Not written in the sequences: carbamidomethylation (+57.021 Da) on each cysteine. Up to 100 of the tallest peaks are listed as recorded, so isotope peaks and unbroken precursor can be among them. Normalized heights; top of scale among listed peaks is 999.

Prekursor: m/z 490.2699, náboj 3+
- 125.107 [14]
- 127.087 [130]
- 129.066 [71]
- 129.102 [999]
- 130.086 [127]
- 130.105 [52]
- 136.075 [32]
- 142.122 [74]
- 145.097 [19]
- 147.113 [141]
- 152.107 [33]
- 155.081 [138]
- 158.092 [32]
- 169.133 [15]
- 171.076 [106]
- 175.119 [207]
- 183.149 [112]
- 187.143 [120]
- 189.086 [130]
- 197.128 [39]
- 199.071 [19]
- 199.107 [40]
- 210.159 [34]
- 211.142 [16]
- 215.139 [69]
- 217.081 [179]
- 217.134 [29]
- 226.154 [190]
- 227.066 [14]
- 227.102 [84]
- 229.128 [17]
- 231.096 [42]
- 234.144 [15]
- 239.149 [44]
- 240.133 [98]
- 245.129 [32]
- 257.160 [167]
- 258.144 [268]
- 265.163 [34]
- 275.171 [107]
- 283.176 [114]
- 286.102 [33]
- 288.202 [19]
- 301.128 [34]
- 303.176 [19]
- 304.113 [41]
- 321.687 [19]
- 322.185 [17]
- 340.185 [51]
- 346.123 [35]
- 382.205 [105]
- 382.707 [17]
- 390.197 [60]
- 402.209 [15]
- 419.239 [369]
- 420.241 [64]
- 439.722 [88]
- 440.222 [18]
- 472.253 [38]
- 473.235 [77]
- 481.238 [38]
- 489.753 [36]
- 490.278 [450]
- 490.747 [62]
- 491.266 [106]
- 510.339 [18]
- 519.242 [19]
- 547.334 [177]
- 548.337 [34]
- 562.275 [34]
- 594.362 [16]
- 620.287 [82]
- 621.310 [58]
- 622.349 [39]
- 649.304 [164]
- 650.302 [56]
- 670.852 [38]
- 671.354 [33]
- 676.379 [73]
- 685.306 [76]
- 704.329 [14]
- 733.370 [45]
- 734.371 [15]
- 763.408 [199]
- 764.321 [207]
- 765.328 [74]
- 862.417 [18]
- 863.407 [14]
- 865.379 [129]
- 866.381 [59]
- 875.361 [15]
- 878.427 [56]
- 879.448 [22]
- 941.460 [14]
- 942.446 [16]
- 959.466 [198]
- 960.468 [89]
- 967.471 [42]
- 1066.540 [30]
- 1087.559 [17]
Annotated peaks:
147.113 → y1 +K
275.171 → y2 +Q
390.197 → y3 +D
519.242 → y4 +E
620.287 → y5 +T
733.370 → y6 +L
862.417 → y7 +E
959.466 → y8 +P
1087.559 → y9 +K
670.852 → y12(2+) +VGP
510.339 → b5
129.102 → y1-18
130.086 → y1-17
257.160 → y2-18
258.144 → y2-17
941.460 → y8-18
942.446 → y8-17
210.159 → b2-18
211.142 → b2-17
130.105 → y1-18 M+1
671.354 → y12(2+) M+1
734.371 → y6 M+1
960.468 → y8 M+1
Top candidate: KVGPKPELTEDQK
Assignment confidence: firm, 99%
Modifications: none | Elemental formula: C64H109N17O22 | Calculated monoisotopic mass: 1467.7933 Da | Mass error: -3.7 ppm | Explained intensity: 31% | Bond coverage: 10 of 12 | Order not fixed by the main ion series: V2-P4

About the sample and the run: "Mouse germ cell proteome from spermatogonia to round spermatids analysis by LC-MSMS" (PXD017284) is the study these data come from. Biological source: Mus musculus. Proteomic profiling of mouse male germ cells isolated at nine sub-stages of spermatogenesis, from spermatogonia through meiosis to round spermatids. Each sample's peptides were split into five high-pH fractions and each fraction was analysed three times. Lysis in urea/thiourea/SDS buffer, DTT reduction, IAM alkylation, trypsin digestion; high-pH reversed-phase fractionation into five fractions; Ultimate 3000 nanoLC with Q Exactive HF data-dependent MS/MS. Sample conditions: material: male germ cells; time: round spermatids; fraction: fraction 1. Enzyme: trypsin. The fragmentation method was HCD, and the measurements were made on Q Exactive HF.